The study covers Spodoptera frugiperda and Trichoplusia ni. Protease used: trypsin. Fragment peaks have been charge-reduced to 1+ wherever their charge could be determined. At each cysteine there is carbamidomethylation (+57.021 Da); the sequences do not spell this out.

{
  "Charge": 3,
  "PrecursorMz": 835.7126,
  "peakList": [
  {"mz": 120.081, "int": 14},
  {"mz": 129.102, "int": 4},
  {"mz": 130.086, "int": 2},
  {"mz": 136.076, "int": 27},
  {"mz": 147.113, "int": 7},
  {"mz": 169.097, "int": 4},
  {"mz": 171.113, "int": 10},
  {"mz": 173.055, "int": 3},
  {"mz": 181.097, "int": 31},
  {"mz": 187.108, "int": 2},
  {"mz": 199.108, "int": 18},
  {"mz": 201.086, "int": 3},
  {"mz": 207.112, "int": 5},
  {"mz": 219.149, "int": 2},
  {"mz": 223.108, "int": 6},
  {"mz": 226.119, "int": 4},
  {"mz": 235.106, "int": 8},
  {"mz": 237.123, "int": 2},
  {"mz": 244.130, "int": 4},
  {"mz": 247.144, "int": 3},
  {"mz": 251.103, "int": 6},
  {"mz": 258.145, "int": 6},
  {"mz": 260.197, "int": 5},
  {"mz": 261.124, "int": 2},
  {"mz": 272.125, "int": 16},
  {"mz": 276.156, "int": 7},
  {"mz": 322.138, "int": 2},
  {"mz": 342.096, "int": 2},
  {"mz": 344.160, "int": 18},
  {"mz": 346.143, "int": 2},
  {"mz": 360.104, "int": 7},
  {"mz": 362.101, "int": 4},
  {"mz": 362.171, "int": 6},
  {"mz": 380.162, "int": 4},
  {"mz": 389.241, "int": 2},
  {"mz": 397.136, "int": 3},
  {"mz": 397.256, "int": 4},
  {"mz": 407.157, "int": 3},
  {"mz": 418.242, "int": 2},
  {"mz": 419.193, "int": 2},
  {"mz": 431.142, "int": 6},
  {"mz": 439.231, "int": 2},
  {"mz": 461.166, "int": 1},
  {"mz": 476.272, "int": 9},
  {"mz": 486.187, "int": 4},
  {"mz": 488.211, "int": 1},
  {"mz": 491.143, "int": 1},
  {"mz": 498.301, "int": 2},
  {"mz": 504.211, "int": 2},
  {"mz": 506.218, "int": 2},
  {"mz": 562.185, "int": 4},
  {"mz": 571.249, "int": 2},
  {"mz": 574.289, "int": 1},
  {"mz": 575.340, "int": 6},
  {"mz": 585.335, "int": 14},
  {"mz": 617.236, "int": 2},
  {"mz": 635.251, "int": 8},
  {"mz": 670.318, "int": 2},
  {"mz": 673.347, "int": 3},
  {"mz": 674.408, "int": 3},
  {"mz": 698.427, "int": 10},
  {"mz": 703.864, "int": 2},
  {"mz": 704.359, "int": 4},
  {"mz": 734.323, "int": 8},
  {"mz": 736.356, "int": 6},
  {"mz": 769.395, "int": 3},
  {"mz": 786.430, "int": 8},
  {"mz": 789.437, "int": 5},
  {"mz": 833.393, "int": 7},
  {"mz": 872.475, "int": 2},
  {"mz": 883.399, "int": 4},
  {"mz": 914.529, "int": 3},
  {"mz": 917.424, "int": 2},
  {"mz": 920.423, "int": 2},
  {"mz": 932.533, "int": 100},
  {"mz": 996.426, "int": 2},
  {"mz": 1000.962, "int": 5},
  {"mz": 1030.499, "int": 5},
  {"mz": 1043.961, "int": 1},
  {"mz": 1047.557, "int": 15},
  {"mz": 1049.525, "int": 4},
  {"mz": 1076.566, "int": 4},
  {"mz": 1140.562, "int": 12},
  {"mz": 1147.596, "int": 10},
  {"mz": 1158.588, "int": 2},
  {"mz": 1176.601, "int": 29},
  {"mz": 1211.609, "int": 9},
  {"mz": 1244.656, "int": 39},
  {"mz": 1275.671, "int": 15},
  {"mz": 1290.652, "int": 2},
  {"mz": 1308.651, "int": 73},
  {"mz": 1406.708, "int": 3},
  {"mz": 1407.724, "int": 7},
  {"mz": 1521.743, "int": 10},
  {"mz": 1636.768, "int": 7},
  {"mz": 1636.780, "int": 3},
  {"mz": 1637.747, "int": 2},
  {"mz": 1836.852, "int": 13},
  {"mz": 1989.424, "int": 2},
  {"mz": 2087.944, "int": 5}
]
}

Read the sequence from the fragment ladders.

Given a precursor m/z of 835.7126 and a charge of 3+, the neutral mass equals 2504.116 Da.

y ladder from the C-terminus, baseline water + proton = 19.018:
y1 147.113: +128.095 = K
y2 260.197: +113.084 = L/I
y3 397.256: +137.059 = H
y4 498.301: +101.045 = T
y5 585.335: +87.034 = S
y6 698.427: +113.092 = L/I
y8 932.533: +234.106 = a gap consistent with A + Y, or F + S, or H + P
y9 1047.557: +115.024 = D
y10 1176.601: +129.044 = E
y11 1275.671: +99.070 = V
y12 1406.708: +131.037 = M
y13 1521.743: +115.035 = D
y14 1636.768: +115.025 = D
y16 1836.852: +200.084 = a gap consistent with A + E
From the last y ion to the whole peptide (MH+): 668.27 = an unread stretch

b ladder as read from the N-terminus, with a proton (1.007) as the base:
b2 173.055: +172.048 = a gap consistent with D + G
b3 272.125: +99.070 = V
b4 419.193: +147.068 = F
b5 506.218: +87.025 = S

Across the two ladders, b 506.218 to the complement of y 1836.852: 163.06 = Y

These steps get as far as <gap 172.048>VFSY<gap 200.084>DDMVED<gap 234.106>LSTHLK, leaving the gaps open. L is written for L/I.

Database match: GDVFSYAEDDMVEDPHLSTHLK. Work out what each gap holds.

172.048 = GD (calculated 172.048)
200.084 = AE (calculated 200.080)
234.106 = PH (calculated 234.112)
Total: 2504.117 Da calculated, 2504.116 Da from the precursor.

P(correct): 99%
Fragment annotation:
y8+	932.533
y10+	1176.601
imm Y	136.076
b3+	272.125
y9+	1047.557
y11+	1275.671
y5+	585.335
imm F	120.081
y16+	1836.852
y13+	1521.743
y6+	698.427
internal-FS	235.106
y14+	1636.768
y1+	147.113
internal-EDD	360.104
internal-AEDD	431.142
internal-SY-CO	223.108
internal-SY	251.103
internal-DVF	362.171
y2+	260.197
internal-FS-CO	207.112
y1-H2O+	129.102
internal-DDM	362.101
y3+	397.256
y15++	883.399
a3+	244.130
internal-PHLSTH	673.347
internal-AE	201.086
y12+	1406.708
y8-H2O+	914.529
b2+	173.055
internal-VF	247.144
y1-NH3+	130.086
internal-VF-CO	219.149
b4+	419.193
internal-HLST	439.231
y4+	498.301
y7++	418.242
y10-H2O+	1158.588
internal-EDD-H2O	342.096
internal-SYA	322.138
y12++	703.864
b5+	506.218
internal-DMV	346.143
y18++	1043.961
b5-H2O+	488.211
internal-EDDM	491.143